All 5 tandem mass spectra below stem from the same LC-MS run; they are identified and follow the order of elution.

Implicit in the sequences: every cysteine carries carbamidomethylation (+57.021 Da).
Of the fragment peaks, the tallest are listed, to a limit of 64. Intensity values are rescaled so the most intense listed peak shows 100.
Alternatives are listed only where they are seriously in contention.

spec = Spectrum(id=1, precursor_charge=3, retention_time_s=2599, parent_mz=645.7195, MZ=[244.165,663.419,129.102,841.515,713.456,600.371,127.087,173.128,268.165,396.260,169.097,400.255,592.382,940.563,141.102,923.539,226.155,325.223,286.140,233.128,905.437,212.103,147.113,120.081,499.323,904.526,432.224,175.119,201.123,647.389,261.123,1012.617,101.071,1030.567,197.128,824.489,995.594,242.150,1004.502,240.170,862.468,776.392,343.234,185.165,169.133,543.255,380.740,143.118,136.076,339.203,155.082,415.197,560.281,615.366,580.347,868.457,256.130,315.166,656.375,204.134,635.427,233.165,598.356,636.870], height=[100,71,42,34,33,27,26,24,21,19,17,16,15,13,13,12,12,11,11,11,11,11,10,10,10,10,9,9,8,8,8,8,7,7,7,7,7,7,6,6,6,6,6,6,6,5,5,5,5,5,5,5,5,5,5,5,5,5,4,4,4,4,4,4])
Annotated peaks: y1 (147.113), y2 (244.165), y3 (343.234), y4 (400.255), y5 (499.323), y6 (600.371), y7 (713.456), y8 (841.515), y9 (1012.617), y11²⁺ (636.870), b2 (169.097), b3 (268.165), b4 (396.260), b7 (663.419), b8²⁺ (380.740), b9 (923.539), y1-H2O (129.102), y2-H2O (226.155), y3-H2O (325.223), y8-NH3 (824.489), y9-NH3 (995.594), a2 (141.102), a3 (240.170), a7 (635.427), internal PG-CO (127.087), internal PG (155.082), internal PV-CO (169.133), internal TV-CO (173.128), internal PV (197.128), internal TV (201.123), internal PY-CO (233.128), internal QL (242.150), internal PY (261.123), internal PYK(carb) (432.224), internal PYK(carb)Q (560.281), internal PVKPGI (592.382), Q immonium (101.071), Y immonium (136.076)
Sequence: APVKPGIPYK(carb)QLTVGVPK
Match confidence: confident
Calculated mass: 1934.1353 Da
Precursor error: +0.7 ppm
Bonds covered: 14 of 17
Stretches of unproven order: A1-P2, P5-I7

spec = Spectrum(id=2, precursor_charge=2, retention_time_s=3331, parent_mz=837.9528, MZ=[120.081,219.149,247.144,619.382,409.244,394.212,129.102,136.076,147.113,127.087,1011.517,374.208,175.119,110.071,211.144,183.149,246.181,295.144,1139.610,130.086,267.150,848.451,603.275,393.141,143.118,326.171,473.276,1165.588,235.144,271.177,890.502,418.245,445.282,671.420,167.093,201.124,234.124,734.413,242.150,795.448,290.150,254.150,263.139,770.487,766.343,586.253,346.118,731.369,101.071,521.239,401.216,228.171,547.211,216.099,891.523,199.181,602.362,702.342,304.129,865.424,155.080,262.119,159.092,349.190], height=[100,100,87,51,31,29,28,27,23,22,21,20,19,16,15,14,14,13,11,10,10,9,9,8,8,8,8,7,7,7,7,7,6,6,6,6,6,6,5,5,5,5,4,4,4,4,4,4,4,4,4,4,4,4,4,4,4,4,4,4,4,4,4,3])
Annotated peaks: y1 (147.113), y2 (246.181), y3 (409.244), y5 (619.382), y6 (734.413), y7 (848.451), y8 (1011.517), y9 (1139.610), b2 (290.150), y1-H2O (129.102), y1-NH3 (130.086), y2-H2O (228.171), internal DPI (326.171), internal PIY (374.208), internal YND (393.141), internal FFV (394.212), internal PIYV (473.276), internal KYND (521.239), F immonium (120.081), Y immonium (136.076)
Sequence: (carb)-VFFVKYNDPIYVK
Match confidence: confident
Calculated mass: 1673.8817 Da
Precursor error: +5.6 ppm
Bonds covered: 9 of 12
Stretches of unproven order: V1-F2, F3-V4, P9-I10

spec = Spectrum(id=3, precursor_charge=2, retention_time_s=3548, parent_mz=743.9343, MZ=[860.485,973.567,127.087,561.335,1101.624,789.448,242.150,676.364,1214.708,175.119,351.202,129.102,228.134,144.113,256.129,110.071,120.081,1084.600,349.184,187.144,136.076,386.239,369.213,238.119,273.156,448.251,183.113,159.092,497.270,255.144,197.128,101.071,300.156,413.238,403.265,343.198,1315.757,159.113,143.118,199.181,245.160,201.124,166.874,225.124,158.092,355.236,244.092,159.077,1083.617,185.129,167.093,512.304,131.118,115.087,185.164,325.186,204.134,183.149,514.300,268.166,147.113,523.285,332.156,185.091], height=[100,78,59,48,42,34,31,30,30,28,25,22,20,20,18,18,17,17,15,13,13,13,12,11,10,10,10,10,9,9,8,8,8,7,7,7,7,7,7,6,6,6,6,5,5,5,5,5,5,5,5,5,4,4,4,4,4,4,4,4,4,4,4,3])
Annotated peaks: y1 (175.119), y3 (349.184), y4 (448.251), y5 (561.335), y6 (676.364), y7 (789.448), y8 (860.485), y9 (973.567), y10 (1101.624), y11 (1214.708), y12 (1315.757), b2 (273.156), b3 (386.239), b4 (514.300), y1-NH3 (158.092), y3-NH3 (332.156), y10-H2O (1083.617), y10-NH3 (1084.600), b2-H2O (255.144), b2-NH3 (256.129), b3-NH3 (369.213), b4-NH3 (497.270), a1 (144.113), a2 (245.160), internal LA (185.129), internal LQ (242.150), internal ALD (300.156), internal TLQ-H2O (325.186), internal TLQ (343.198), internal LQL (355.236), internal LALD (413.238), Q immonium (101.071)
Sequence: (carb)-KTLQLALDLVSSR
Match confidence: confident
Calculated mass: 1485.8515 Da
Precursor error: +1.7 ppm
Bonds covered: 11 of 12
Stretches of unproven order: none

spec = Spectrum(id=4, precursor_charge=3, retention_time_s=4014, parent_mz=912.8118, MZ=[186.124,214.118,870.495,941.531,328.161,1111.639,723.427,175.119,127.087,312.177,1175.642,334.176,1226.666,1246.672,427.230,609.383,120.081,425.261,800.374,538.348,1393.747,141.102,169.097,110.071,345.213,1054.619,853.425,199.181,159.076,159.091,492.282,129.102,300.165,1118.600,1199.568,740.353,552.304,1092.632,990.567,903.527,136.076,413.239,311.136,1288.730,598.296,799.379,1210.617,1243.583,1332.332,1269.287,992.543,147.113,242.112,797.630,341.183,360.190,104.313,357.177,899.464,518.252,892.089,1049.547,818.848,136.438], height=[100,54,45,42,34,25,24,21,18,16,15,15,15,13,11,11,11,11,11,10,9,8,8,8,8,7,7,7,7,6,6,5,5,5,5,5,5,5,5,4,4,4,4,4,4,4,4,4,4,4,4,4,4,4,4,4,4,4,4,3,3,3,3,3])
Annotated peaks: y1 (175.119), y2 (312.177), y3 (425.261), y4 (538.348), y5 (609.383), y6 (723.427), y7 (870.495), y8 (941.531), y9 (1054.619), y10 (1111.639), y11 (1226.666), b2 (214.118), b3 (328.161), b4 (427.230), b3-NH3 (311.136), b7-NH3 (799.379), a2 (186.124), a3 (300.165), internal DGLA (357.177), H immonium (110.071), F immonium (120.081), W immonium (159.091)
Sequence: NVNVQNFHISWK(carb)DGLAFNALIHR
Match confidence: confident
Calculated mass: 2735.4045 Da
Precursor error: +3.3 ppm
Bonds covered: 14 of 22
Stretches of unproven order: N1-V2, Q5-K12

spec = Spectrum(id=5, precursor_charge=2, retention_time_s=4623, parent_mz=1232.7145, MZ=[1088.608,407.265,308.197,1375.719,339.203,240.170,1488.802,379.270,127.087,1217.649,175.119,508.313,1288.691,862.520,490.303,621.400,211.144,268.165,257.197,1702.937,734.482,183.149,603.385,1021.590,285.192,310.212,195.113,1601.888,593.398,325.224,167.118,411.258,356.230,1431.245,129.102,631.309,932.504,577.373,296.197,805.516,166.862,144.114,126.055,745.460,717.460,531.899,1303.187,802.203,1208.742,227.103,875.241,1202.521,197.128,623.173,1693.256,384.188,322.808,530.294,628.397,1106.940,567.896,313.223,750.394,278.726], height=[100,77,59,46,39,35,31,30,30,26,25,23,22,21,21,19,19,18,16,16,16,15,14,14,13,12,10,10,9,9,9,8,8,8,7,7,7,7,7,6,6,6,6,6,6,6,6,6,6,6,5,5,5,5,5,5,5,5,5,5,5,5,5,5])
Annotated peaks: y1 (175.119), y7 (862.520), y9 (1088.608), y10 (1217.649), y11 (1288.691), y12 (1375.719), y13 (1488.802), y14 (1601.888), y15 (1702.937), b2 (285.192), b3 (356.230), b2-NH3 (268.165), b3-NH3 (339.203), b7-NH3 (745.460), a1 (144.114), a2 (257.197), internal PP-CO (167.118), internal PL-CO (183.149), internal PP (195.113), internal PL (211.144), internal EP (227.103), internal PPL (308.197), internal PLV (310.212), internal PPLV (407.265), internal PLVT (411.258), internal PPLVT (508.313), internal PPLVTL (621.400), internal PELQY (631.309)
Sequence: (carb)-KLAPPLVTLLSAEPELQYVALR
Match confidence: confident
Calculated mass: 2463.4101 Da
Precursor error: +1.8 ppm
Bonds covered: 11 of 21
Stretches of unproven order: K1-L2, P4-V7, P14-E15, L16-L21

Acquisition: The sample was obtained from Homo sapiens. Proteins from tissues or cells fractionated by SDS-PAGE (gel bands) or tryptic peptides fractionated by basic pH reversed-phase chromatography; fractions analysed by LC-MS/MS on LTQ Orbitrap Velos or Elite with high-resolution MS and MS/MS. Experimental condition: clinical group: histologically normal; time: adult; material: CD4+ T cells; extract: SDS-PAGE gel protein fractionation; method: gel fractionation, LTQ Orbitrap Velos; fraction: 34. enzyme=trypsin. Peptides were fragmented with HCD.